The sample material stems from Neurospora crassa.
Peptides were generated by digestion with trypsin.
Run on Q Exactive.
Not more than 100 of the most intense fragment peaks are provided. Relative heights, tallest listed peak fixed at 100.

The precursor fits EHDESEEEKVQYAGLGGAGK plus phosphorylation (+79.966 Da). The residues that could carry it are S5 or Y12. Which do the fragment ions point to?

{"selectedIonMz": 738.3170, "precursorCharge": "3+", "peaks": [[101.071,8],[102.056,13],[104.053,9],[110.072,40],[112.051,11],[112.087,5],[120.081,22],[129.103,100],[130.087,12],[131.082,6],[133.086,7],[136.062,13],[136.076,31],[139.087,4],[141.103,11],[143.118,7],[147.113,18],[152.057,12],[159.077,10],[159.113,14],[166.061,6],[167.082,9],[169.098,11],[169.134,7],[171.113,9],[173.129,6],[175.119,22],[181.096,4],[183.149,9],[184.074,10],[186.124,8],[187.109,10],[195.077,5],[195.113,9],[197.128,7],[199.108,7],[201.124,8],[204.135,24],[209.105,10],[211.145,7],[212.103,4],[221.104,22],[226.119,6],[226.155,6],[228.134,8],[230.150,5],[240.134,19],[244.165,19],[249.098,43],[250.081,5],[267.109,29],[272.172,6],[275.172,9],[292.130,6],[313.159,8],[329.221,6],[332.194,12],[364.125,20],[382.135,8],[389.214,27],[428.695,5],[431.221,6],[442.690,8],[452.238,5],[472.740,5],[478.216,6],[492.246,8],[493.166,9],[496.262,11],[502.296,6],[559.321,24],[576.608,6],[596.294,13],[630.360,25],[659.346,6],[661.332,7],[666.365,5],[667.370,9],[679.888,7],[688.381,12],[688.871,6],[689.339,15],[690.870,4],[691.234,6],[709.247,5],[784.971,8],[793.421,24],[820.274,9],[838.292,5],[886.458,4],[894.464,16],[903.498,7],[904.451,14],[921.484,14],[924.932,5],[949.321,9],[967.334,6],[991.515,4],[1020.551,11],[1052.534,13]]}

The residue carrying it is S5: EHDES[Phospho]EEEKVQYAGLGGAGK. On the basis of y(9) at 793.421, y(10) at 921.484 and y(11) at 1020.551, the site that fits is S5, not Y12.

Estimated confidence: near certain
Assignments: immonium Q (101.071); a(1) (102.056); immonium H (110.072); y(1)-18 (129.103); y(1)-17 (130.087); immonium Y (136.076); y(1) (147.113); y(2)-18 (186.124); y(2)-17 (187.109); y(5)(2+) (195.113); y(2) (204.135); internal GLG (228.134); b(2)-18 (249.098); b(2) (267.109); y(3) (275.172); internal YAG (292.130); y(4) (332.194); b(3)-18 (364.125); b(3) (382.135); y(5) (389.214); b(4)-18 (493.166); y(6) (502.296); y(7) (559.321); y(8) (630.360); b(6)-98 (709.247); y(9) (793.421); b(7)-98 (838.292); y(10)-17 (904.451); y(10) (921.484); y(18)-98(2+) (924.932); b(8)-98 (967.334); y(11) (1020.551)